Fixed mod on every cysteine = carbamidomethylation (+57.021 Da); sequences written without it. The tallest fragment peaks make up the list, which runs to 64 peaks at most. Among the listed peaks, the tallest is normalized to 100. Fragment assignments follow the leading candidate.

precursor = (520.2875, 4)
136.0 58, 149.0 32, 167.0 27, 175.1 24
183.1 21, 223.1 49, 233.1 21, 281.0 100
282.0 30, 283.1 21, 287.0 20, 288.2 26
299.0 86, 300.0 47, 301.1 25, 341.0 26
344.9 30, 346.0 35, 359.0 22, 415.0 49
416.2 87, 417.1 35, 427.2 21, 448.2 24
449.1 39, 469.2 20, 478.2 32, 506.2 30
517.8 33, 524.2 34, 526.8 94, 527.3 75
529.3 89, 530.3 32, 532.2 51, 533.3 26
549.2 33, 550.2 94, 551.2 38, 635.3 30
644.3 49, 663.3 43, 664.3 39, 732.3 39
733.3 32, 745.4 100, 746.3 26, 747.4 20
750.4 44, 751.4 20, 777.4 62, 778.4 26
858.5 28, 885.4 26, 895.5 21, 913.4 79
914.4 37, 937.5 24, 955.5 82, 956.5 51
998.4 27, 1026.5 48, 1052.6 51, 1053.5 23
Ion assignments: 745.4 y6, 526.8 y9^2, 550.2 b4, 529.3 y4, 416.2 y3, 955.5 y8, 913.4 b7, 136.0 imm(Y), 532.2 b4-18, 956.5 y8+i, 1052.6 y9, 644.3 y5, 1026.5 b8, 750.4 b6, 663.3 b5, 732.3 b6-18, 551.2 b4+i, 914.4 b7+i, 417.1 y3+i, 478.2 y8^2, 530.3 y4+i, 635.3 a5, 858.5 y7, 288.2 y2, 746.3 y6+i, 175.1 y1, 937.5 y8-18, 1053.5 y9+i, 751.4 b6+i, 469.2 y8-18^2
Best hit: RYETLSYLPPLTDLQIR (0.99)
Mods: none | Chemical formula: C95H152N24O28 | Mass error: +0.0 ppm | Bond coverage: 13 of 16 | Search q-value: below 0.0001 | From protein: Ribulose bisphosphate carboxylase small subunit (cbbS, Q10WH8) | Residues: 9-25 | Protein's organism: Trichodesmium erythraeum | Precursor neutral mass: 2077.121 Da | Stretches of unproven order: R1-T4

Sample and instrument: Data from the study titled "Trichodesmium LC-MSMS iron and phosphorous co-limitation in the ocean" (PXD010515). The sample under study is from Trichodesmium erythraeum IMS101. The sample: strain: IMS101. Peptides were produced with trypsin as the protease. Tandem mass spectra were obtained on Orbitrap Fusion. Fragments were measured at unit resolution, so match them within 0.5 m/z.